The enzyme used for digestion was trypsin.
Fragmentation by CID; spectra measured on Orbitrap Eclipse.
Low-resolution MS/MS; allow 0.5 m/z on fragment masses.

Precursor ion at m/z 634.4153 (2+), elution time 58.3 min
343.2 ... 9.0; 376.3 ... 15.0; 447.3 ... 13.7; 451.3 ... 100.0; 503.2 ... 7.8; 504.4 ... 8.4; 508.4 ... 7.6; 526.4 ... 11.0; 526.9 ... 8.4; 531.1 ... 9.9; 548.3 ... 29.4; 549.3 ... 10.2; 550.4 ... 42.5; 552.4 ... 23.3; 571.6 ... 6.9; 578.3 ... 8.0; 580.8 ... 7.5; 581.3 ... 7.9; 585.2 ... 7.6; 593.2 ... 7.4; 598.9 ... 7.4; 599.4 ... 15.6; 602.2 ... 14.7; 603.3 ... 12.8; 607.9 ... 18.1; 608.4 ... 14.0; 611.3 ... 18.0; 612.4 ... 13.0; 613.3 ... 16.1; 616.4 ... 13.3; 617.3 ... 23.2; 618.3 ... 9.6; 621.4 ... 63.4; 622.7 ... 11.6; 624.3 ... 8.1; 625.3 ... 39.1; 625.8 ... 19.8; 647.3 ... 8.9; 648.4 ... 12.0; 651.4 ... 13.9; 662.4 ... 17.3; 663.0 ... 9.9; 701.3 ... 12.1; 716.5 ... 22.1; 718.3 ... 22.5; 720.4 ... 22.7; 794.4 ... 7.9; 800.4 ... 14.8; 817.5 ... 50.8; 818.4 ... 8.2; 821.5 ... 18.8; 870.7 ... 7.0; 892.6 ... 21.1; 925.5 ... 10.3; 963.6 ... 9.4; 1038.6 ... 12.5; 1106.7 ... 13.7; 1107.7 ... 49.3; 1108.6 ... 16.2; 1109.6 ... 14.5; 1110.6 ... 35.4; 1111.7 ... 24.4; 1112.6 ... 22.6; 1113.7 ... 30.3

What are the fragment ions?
{"y1": 451.3, "y2": 552.4, "y3": 651.4, "y5": 821.5, "y6": 892.6, "b1": 376.3, "b2": 447.3, "b3": 504.4, "b4": 617.3, "b5": 716.5, "b6": 817.5, "b4-H2O": 599.4, "parent-H2O 2+": 625.3, "b4 isotope": 618.3, "b6 isotope": 818.4}

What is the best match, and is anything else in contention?
1) (tmtpro)-AAGLVTK(tmtpro)	95%

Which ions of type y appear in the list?
y1, y2, y3, y5 and y6.